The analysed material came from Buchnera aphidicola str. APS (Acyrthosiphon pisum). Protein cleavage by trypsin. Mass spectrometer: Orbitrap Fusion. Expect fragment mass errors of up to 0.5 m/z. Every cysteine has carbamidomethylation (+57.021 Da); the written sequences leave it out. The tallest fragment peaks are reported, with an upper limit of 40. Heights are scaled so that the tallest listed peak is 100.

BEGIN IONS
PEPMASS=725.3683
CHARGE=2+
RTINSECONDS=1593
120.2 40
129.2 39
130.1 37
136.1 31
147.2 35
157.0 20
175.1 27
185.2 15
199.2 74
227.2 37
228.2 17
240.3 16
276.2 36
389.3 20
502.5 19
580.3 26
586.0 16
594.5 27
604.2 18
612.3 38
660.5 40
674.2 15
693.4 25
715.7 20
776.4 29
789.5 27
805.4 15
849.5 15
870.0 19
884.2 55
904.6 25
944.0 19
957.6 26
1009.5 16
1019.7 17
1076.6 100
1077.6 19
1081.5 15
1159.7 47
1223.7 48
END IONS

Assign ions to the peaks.
1076.6 -> y10; 199.2 -> a2; 1223.7 -> y11; 660.5 -> y6; 612.3 -> y11^2+; 227.2 -> b2; 276.2 -> y2; 175.1 -> y1; 789.5 -> y7; 904.6 -> y8; 389.3 -> y3; 1077.6 -> y10 iso1; 502.5 -> y4; 1019.7 -> y9

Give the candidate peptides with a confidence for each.
IIM(+15.99)GDDEGTLITR
How sure: 99%

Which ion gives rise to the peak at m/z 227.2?
m/z: 227.2 | Ion: b2 | Description: the first 2 residues (II), charge 1+